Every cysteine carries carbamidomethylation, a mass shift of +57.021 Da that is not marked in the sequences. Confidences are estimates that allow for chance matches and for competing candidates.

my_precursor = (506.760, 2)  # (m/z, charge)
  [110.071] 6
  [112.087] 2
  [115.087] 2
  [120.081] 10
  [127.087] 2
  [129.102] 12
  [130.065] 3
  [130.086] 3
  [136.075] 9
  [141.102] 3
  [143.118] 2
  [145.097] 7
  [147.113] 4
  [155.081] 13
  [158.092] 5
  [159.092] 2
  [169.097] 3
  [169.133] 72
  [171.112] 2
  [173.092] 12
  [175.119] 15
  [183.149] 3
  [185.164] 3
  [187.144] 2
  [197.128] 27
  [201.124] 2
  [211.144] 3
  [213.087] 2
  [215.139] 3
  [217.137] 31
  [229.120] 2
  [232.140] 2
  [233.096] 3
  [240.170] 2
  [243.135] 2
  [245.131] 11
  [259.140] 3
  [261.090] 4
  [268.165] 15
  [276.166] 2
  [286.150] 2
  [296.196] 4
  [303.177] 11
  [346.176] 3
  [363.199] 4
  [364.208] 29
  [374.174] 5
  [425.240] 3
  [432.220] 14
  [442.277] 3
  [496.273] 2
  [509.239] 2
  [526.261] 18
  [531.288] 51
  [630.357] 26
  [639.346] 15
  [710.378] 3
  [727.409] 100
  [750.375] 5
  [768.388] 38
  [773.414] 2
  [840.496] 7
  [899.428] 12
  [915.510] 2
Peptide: LMEIYSTR, high, 99%
Modified residues: none
Molecular formula: C44H73N11O14S
Share of listed intensity explained: 27%
Neutral mass: 1011.505 Da
Stretches of unproven order: none
Annotated peaks:
175.12: y1
276.17: y2
363.20: y3
526.26: y4
639.35: y5
768.39: y6
899.43: y7
245.13: b2
374.17: b3
158.09: y1-NH3
259.14: y2-NH3
509.24: y4-NH3
750.38: y6-H2O
217.14: a2
346.18: a3
112.09: immonium R-NH3
136.08: immonium Y
Further peaks fit a co-eluting peptide: ATLPVVEAGR [z=2] - b2 173.09, y2 232.14, y3 303.18, y4 432.22, y5 531.29, y6 630.36, y7 727.41, y8 840.50

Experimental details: This one is from Cupriavidus metallidurans CH34. Enzymatic digestion was performed using trypsin. Peptides were fragmented with HCD and the spectra were recorded on Orbitrap Exploris 480.